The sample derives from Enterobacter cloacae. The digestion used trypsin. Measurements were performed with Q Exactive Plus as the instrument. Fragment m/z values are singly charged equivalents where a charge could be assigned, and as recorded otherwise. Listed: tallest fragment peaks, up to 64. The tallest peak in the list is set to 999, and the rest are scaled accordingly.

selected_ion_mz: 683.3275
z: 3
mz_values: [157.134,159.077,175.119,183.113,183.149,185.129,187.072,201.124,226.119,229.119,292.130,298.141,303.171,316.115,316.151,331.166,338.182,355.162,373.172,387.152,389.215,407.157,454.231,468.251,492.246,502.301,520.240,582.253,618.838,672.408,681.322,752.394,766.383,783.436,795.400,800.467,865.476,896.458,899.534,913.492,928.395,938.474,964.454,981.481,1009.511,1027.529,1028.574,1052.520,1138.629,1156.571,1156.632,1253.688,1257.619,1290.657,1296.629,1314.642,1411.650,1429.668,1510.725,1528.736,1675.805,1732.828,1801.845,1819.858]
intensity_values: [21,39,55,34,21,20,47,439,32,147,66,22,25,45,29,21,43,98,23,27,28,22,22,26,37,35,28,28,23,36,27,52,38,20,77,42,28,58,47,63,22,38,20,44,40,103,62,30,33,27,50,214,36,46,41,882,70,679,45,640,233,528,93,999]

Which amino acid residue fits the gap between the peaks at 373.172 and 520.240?
Peak-to-peak difference 147.068; matches phenylalanine (F), residue mass 147.068.

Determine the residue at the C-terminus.
The residue is arginine (R).

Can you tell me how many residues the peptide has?
It contains 19 residues.

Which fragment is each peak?
175.119: y1 +R
913.492: y8
1027.529: y9 +N
1156.571: y10 +E
1257.619: y11 +T
1314.642: y12 +G
1429.668: y13 +D
1528.736: y14 +V
1675.805: y15 +F
1732.828: y16 +G
1819.858: y17 +S
229.119: b2 +DL
316.151: b3 +S
373.172: b4 +G
520.240: b5 +F
896.458: y8-NH3
1009.511: y9-H2O
1296.629: y12-H2O
1411.650: y13-H2O
1510.725: y14-H2O
1801.845: y17-H2O
298.141: b3-H2O
355.162: b4-H2O
201.124: a2
492.246: a5
159.077: internal GT
187.072: internal GE
226.119: internal PAG
292.130: internal SGF
316.115: internal GEE
387.152: internal AGEE

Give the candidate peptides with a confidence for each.
DLSGFVDGTENPAGEEVRR, very high

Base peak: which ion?
The peak at m/z 1819.858 is y17: the last 17 residues (SGFVDGTENPAGEEVRR), charge 1+.

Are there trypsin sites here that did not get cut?
Missed sites: 1, after R18.